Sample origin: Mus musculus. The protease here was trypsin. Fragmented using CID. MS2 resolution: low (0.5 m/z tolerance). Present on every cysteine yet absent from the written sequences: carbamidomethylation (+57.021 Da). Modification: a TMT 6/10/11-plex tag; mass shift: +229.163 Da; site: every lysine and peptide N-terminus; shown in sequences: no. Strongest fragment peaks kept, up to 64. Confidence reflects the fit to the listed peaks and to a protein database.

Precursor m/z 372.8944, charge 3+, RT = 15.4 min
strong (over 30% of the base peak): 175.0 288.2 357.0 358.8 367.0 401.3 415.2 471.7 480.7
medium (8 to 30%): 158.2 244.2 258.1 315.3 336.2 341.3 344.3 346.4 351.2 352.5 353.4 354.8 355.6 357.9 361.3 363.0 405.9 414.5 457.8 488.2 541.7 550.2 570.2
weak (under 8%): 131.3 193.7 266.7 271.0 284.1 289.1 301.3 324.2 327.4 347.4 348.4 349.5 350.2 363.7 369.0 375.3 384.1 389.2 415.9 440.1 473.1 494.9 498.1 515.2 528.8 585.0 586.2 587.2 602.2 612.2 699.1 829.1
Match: RENSLLR
Confidence: 0.99
Modifications: only the fixed ones | Share of listed intensity explained: 42% | Cleavages seen: 5 of 6 | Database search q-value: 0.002 | Protein's organism: Mus musculus | Observed mass: 1115.661 Da | Residues whose order the peaks leave open: R1-E2
Identified fragments:
175.0,y1+
258.1,b2++
288.2,y2+
315.3,b3++
358.8,b4++
367.0,p-H2O+++
401.3,y3+
415.2,b5++
471.7,b6++
488.2,y4+
515.2,b2+
602.2,y5+